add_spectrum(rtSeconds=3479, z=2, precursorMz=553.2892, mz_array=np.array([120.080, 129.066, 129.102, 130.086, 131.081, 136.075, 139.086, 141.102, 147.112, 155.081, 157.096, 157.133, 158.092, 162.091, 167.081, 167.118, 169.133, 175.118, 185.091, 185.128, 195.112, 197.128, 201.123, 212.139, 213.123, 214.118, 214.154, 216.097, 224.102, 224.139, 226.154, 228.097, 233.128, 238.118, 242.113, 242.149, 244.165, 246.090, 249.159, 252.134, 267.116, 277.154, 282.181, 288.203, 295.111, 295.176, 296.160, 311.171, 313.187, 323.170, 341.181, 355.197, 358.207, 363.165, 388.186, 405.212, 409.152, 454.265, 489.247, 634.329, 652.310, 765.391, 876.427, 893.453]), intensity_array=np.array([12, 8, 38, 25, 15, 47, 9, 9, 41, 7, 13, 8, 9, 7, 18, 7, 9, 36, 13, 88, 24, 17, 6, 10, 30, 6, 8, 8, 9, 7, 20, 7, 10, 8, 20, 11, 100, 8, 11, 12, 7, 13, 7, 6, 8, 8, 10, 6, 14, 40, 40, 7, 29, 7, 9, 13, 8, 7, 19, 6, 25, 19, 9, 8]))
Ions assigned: 147.112 -> y1, 244.165 -> y2, 358.207 -> y3, 489.247 -> y4, 652.310 -> y5, 765.391 -> y6, 893.453 -> y7, 213.123 -> b2, 341.181 -> b3, 454.265 -> b4, 129.102 -> y1-H2O, 130.086 -> y1-NH3, 226.154 -> y2-H2O, 876.427 -> y7-NH3, 195.112 -> b2-H2O, 323.170 -> b3-H2O, 185.128 -> a2, 313.187 -> a3, 214.154 -> QL-CO internal, 216.097 -> SQ internal, 242.149 -> QL internal, 246.090 -> MN internal, 249.159 -> LY-CO internal, 267.116 -> YM-CO internal, 277.154 -> LY internal, 295.111 -> YM internal, 405.212 -> QLY internal, 409.152 -> YMN internal, 136.075 -> immonium Y
Possible identities: {"(+26)-VSQLYMNPK": 0.90}
PTMs: an acetaldehyde adduct on the N-terminus | Calculated monoisotopic mass: 1104.5638 Da | Error: +0.1 ppm | Explained intensity: 67% | Organism: Homo sapiens | Stretches of unproven order: V1-S2

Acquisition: Derived from Homo sapiens. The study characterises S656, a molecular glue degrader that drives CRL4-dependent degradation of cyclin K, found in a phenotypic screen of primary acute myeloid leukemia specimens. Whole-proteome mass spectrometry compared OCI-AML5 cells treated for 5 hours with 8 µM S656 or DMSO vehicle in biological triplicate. Sample conditions: strain: OCI-AML5; material: cells. enzyme=trypsin. Data were collected with HCD fragmentation on Q Exactive HF.